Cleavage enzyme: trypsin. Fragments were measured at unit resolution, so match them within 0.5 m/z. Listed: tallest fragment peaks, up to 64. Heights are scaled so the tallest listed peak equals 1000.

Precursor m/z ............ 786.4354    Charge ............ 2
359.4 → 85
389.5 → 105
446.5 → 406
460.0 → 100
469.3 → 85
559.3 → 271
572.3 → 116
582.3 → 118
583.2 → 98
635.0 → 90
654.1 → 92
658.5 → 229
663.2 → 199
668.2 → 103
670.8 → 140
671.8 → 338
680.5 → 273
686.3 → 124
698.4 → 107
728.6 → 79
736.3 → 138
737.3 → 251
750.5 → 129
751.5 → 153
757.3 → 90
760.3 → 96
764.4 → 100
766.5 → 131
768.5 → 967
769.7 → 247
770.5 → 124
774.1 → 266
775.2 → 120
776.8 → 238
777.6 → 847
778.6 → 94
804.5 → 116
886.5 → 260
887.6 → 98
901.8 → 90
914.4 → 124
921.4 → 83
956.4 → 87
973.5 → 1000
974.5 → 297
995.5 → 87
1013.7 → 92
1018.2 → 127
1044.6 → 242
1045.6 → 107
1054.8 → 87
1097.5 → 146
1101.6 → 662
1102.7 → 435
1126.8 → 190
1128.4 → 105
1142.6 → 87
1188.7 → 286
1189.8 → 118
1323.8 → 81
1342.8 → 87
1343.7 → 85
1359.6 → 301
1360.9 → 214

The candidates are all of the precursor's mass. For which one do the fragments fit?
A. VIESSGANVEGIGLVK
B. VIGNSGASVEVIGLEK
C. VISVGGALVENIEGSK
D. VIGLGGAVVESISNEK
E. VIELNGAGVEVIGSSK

Candidate B.

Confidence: secure
Assignments: 446.5 = y4, 559.3 = y5, 582.3 = b7-NH3, 658.5 = y6, 680.5 = y14^2, 686.3 = b8, 768.5 = b9-NH3, 769.7 = b9-NH3 isotope, 777.6 = parent-H2O^2, 886.5 = y8, 887.6 = y8 isotope, 914.4 = b10, 973.5 = y9, 974.5 = y9 isotope, 995.5 = b11-H2O, 1013.7 = b11, 1044.6 = y10, 1045.6 = y10 isotope, 1101.6 = y11, 1102.7 = y11 isotope, 1126.8 = b12, 1188.7 = y12, 1189.8 = y12 isotope, 1359.6 = y14